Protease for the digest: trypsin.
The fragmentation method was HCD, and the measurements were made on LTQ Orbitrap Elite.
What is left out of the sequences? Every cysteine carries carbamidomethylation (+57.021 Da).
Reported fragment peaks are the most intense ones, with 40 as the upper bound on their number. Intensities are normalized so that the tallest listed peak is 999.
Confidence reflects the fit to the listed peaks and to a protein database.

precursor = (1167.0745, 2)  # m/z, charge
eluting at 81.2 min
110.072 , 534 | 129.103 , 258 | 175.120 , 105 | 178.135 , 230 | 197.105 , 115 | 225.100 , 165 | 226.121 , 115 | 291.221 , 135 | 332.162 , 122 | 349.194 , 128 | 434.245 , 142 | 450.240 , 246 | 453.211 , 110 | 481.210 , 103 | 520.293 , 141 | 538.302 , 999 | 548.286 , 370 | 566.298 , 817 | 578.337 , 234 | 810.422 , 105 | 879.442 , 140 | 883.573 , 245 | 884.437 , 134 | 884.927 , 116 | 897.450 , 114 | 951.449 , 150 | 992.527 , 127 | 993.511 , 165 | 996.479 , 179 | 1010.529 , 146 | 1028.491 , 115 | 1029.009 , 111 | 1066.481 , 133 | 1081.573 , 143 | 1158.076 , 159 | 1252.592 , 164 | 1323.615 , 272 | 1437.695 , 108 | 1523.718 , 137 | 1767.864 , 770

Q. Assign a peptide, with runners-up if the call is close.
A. ILDSHPFSIASVDEEDKTAMK
ID confidence: secure

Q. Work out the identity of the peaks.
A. 538.302 a5, 566.298 b5, 1767.864 y16, 110.072 imm H, 548.286 b5-H2O, 1323.615 y12, 129.103 y1-H2O, 450.240 y4, 578.337 y5, 996.479 y18^2, 225.100 internal SH, 1252.592 y11, 1158.076 prec-H2O^2, 951.449 y8, 1010.529 b9, 1081.573 b10, 879.442 b8-H2O, 1523.718 y14, 884.437 y16^2, 1066.481 y9, 349.194 y3, 992.527 b9-H2O, 332.162 y3-NH3, 1028.491 b19^2, 197.105 internal SH-CO, 897.450 b8, 453.211 internal LDSH, 810.422 b7

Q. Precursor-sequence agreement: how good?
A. Expected m/z 1167.0701; deviation +3.8 ppm.

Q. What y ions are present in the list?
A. y3, y4, y5, y8, y9, y11, y12, y14, y16 and y18.

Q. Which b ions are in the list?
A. b5, b7, b8, b9, b10 and b19.

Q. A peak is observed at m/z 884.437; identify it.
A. The peak at m/z 884.437 comes from y16^2, that is, the last 16 residues (PFSIASVDEEDKTAMK), charge 2+.